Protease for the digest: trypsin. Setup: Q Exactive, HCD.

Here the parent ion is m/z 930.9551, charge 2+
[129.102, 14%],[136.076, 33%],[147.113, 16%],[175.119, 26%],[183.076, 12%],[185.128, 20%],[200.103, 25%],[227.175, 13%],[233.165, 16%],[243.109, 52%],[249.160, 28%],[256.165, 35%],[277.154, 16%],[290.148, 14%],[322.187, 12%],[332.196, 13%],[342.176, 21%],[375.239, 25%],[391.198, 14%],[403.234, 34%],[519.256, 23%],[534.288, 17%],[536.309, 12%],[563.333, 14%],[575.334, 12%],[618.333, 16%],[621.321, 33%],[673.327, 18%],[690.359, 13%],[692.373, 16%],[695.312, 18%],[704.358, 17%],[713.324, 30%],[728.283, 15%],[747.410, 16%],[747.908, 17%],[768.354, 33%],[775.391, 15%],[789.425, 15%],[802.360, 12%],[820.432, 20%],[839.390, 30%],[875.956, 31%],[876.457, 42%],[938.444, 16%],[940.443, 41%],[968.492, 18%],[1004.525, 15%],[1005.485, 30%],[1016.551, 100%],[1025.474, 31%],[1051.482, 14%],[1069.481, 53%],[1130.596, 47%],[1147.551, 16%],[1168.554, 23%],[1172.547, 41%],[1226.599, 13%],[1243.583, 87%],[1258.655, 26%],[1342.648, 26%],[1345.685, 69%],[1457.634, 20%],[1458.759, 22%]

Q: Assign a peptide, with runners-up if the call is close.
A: {"YINQVAFSSAEDFLEK": "99%"}

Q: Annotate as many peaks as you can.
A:
1243.583,y11+
1172.547,y10+
136.076,Y immonium
1025.474,y9+
249.160,a2+
1342.648,y12+
519.256,b4+
342.176,int(NQV)
277.154,b2+
938.444,y8+
147.113,y1+
391.198,b3+
129.102,y1-H2O+
536.309,y4+
Probably mixed in: LAAFLSQNPVQEQLFR, 2+, precursor 931.00. Ions: y1+ 175.119, b2+ 185.128, b3+ 256.165, y2+ 322.187, b4+ 403.234, y4+ 563.333, y5+ 692.373, y6+ 820.432, y8+ 1016.551, y9+ 1130.596, y10+ 1258.655, y11+ 1345.685